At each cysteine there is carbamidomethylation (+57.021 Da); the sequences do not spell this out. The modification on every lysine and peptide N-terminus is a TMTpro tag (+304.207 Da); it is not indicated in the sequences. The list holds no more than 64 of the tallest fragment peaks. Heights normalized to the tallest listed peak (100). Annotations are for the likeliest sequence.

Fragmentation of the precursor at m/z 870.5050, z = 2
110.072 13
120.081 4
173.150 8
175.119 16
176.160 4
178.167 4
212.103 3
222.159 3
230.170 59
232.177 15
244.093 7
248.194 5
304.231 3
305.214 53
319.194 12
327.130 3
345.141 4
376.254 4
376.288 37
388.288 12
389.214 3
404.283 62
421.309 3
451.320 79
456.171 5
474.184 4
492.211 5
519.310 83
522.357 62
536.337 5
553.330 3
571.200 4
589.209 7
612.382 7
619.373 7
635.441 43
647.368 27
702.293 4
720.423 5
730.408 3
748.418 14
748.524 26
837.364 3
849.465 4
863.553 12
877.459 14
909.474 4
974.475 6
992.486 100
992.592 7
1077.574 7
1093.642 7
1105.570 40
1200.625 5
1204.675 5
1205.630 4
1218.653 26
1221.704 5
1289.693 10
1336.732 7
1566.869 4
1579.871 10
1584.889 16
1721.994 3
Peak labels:
451.320  y1
522.357  y2
635.441  y3
748.524  y4
863.553  y5
992.592  y6
1093.642  y7
1221.704  y8
1336.732  y9
404.283  b1
519.310  b2
647.368  b3
748.418  b4
877.459  b5
992.486  b6
1105.570  b7
1218.653  b8
1289.693  b9
1204.675  y8-NH3
730.408  b4-H2O
974.475  b6-H2O
376.288  a1
619.373  a3
720.423  a4
849.465  a5
1077.574  a7
244.093  internal DQ
327.130  internal DQT-H2O
345.141  internal DQT
474.184  internal DQTE
305.214  whole tag
Proposed peptides:
* VDQTEDILAK: secure, 99%
Modified residues: only the fixed ones | Mass error: -0.4 ppm | Intensity explained: 75% | Cleavages seen: 9 of 9 | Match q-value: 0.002 | Neutral mass: 1738.995 Da | Termini: one end was not made by the enzyme

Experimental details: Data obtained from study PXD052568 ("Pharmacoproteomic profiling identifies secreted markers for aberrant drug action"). The sample material stems from Homo sapiens. Secretome or cell samples prepared by SP3 with trypsin/LysC digestion, TMT or TMTpro labelling, and high-pH reversed-phase fractionation. Nano-LC C18 (50 cm) separation, data-dependent HCD on Q Exactive or Orbitrap Fusion Lumos. Sample details: strain: HepaRG. Protease for the digest: trypsin.